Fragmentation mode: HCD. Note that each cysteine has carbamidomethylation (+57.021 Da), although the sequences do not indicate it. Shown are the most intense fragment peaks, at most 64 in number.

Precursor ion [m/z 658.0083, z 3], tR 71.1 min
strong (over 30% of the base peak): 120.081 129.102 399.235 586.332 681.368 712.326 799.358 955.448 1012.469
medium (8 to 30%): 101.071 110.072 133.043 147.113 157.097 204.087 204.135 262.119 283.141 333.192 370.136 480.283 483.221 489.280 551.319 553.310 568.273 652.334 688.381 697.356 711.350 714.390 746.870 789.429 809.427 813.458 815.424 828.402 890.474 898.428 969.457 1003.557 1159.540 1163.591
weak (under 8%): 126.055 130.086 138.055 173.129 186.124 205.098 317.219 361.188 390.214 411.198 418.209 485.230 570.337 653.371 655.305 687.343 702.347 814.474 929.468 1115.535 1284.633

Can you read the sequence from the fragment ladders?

Taking the precursor at m/z 658.0083 with its charge of 3+, we get a neutral mass of 1971.003 Da.

The y ions, taken from the C-terminus, build up from water plus a proton (19.018):
y1 147.113: +128.095 = K
y2 204.135: +57.022 = G
y3 317.219: +113.084 = L/I
y4 480.283: +163.064 = Y
y5 551.319: +71.036 = A
y6 688.381: +137.062 = H
y7 789.429: +101.048 = T
y8 890.474: +101.045 = T
y9 1003.557: +113.083 = L/I
y10 1163.591: +160.034 = C(+57.02)
Gap from the last y ion to MH+: 808.42 = a gap of unknown composition

b series, N-terminal end first, starting from the mass of a proton (1.007):
b ion 399.235: +398.228 = a gap of unknown composition
b ion 553.310: +154.075 = tentatively G + P, order unknown
b ion 681.368: +128.058 = Q
b ion 809.427: +128.059 = Q
b ion 969.457: +160.030 = C(+57.02)
b ion 1284.633: +315.176 = a gap of unknown composition

These singly charged ions give only part of the sequence: (398.228 Da)(154.075 Da)QQCLTTHAYLGK. Each L may be isoleucine.

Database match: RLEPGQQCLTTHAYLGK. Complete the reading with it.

- RLE: calculated 398.228, observed 398.228
- PG: calculated 154.074, observed 154.075
Peptide mass: 1971.000 Da (calculated).

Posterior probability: 0.99
Explained peaks: b3+ = 399.235, y1-H2O+ = 129.102, b6+ = 681.368, y8+ = 890.474, b7+ = 809.427, b13++ = 746.870, y2+ = 204.135, b5+ = 553.310, y6+ = 688.381, Q immonium = 101.071, y9+ = 1003.557, y7+ = 789.429, H immonium = 110.072, b14++ = 828.402, y5+ = 551.319, b8+ = 969.457, b12++ = 711.350, y10+ = 1163.591, y1+ = 147.113, y4+ = 480.283, C(cam) immonium = 133.043, precursor-NH3+++ = 652.334, internal PGQ = 283.141, y1-NH3+ = 130.086, y3+ = 317.219, y2-H2O+ = 186.124, b8++ = 485.230, internal PGQQ = 411.198, b11+ = 1284.633, b12-H2O++ = 702.347, a6+ = 653.371